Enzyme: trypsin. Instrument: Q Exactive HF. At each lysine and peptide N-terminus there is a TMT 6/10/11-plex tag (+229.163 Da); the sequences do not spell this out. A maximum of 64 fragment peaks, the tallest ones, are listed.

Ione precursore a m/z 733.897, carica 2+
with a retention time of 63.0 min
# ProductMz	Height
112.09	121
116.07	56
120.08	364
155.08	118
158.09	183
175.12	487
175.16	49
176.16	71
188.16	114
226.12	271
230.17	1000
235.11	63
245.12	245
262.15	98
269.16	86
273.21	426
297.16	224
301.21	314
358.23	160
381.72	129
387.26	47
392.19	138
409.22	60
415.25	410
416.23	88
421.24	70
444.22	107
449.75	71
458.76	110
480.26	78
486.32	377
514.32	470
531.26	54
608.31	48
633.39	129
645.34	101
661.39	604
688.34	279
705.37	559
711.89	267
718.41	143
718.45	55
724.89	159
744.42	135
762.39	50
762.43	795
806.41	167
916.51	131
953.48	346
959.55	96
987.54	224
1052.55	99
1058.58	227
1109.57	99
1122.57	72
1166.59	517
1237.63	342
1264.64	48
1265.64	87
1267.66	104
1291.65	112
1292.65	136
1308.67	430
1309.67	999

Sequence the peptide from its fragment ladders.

The precursor sits at m/z 733.897 with charge 2+, so the neutral mass is 1465.779 Da.

The y-ion series, read from the C-terminus, with a start of 19.018 (water plus a proton):
y1 175.12: +156.10 = R
y2 262.15: +87.03 = S
y3 409.22: +147.07 = F
y4 480.26: +71.04 = A
y ion 608.31: +128.05 = a gap that fits Q, or A + G (order open)
y ion 705.37: +97.06 = P
y ion 806.41: +101.04 = T
y ion 953.48: +147.07 = F
y ion 1052.55: +99.07 = V
y ion 1109.57: +57.02 = G
y ion 1166.59: +57.02 = G
Step from the final y ion to the whole peptide (MH+): 300.20 = A with the terminal +229.16

b ladder as read from the N-terminus, with a proton (1.007) as the base:
b1 301.21: +300.20 = A with the terminal +229.16
b2 358.23: +57.02 = G
b3 415.25: +57.02 = G
b4 514.32: +99.07 = V
b5 661.39: +147.07 = F
b6 762.43: +101.04 = T
b8 916.51: +154.08 = a gap that fits G + P (order open)
b9 987.54: +71.03 = A
b10 1058.58: +71.04 = A
Between the last b ion and the whole peptide (MH+ - H2O): 390.20 = residues left unassigned

The complement of y 608.31 lies 57.03 from b 916.51: G

It matches AGGVFTPGAAFSR, which is 1465.788 Da by calculation.

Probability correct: 0.99
Fragment ions: 112.09: imm. R-NH3; 120.08: imm. F; 155.08: internal PG; 158.09: y1-NH3; 175.12: y1; 226.12: internal PGA; 230.17: intact tag; 235.11: internal FS; 245.12: y2-NH3; 262.15: y2; 273.21: a1; 297.16: internal PGAA; 301.21: b1; 358.23: b2; 387.26: a3; 392.19: y3-NH3; 409.22: y3; 415.25: b3; 444.22: internal PGAAF; 480.26: y4; 486.32: a4; 514.32: b4; 531.26: internal PGAAFS; 608.31: y6; 633.39: a5; 661.39: b5; 688.34: y7-NH3; 705.37: y7; 724.89: p-H2O++; 744.42: b6-H2O; 762.43: b6; 806.41: y8; 916.51: b8; 953.48: y9; 959.55: a9; 987.54: b9; 1052.55: y10; 1058.58: b10; 1109.57: y11; 1166.59: y12